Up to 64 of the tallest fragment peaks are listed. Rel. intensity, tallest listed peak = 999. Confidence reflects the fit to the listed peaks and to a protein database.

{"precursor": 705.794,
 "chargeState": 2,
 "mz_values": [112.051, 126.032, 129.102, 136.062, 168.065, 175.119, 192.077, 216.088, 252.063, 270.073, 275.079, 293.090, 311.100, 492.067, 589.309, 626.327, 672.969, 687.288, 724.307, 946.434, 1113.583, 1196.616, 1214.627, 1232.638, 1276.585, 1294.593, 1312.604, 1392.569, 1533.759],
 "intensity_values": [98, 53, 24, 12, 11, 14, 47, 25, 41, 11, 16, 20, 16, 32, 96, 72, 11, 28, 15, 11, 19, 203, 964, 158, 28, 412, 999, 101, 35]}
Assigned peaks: y1 = 175.119 | y5-98 = 589.309 | b5-98 = 626.327 | y5 = 687.288 | b5 = 724.307
Top hit: EKERT[Phospho]PS[Phospho]FTR
Est. probability: 0.45
Other possibilities: EKERT[Phospho]PSFT[Phospho]R (confidence 0.15)
The doubt is over which residue is modified.
Neutral mass: 1409.573 Da

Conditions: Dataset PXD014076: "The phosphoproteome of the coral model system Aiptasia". Material from Exaiptasia diaphana was analysed. Proteins were cut into peptides with trypsin. These are deconvoluted peaks, so an ion of higher charge, the precursor included, can appear at its 1+ m/z.